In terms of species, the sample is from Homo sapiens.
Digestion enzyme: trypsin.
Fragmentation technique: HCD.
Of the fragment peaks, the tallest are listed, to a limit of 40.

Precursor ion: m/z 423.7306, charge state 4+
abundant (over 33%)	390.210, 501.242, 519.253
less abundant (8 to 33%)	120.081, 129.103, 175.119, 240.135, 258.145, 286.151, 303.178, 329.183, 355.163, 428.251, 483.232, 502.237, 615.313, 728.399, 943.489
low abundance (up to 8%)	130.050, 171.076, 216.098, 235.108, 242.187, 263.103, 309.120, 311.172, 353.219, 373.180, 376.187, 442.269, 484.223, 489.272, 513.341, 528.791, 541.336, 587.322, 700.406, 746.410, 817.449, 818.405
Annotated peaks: 175.119 is y1 +R; 303.178 is y2 +Q; 390.210 is y3 +S; 519.253 is y4 +E; 818.405 is y7 +EAV; 258.145 is b2 +EK; 746.410 is b6; 286.151 is y2-NH3; 373.180 is y3-NH3; 501.242 is y4-H2O; 240.135 is b2-H2O; 355.163 is b3-H2O; 615.313 is b5-H2O; 728.399 is b6-H2O; 528.791 is b9-H2O++; 216.098 is int. SQ; 235.108 is int. DF-CO; 242.187 is int. LK; 263.103 is int. DF; 311.172 is int. KEA-H2O; 329.183 is int. KEA; 376.187 is int. DFL; 428.251 is int. KEAV; 442.269 is int. LKEA; 489.272 is int. DFLL; 120.081 is imm(F)
Proposed peptide: EKDFLLKEAVESQR, probability 99%
Modified residues: none
Elemental formula: C74H122N20O25
Theoretical neutral mass: 1690.8890 Da
Precursor error: +2.5 ppm
Explained intensity: 78%
Protein's organism: Homo sapiens
Observed mass: 1690.893 Da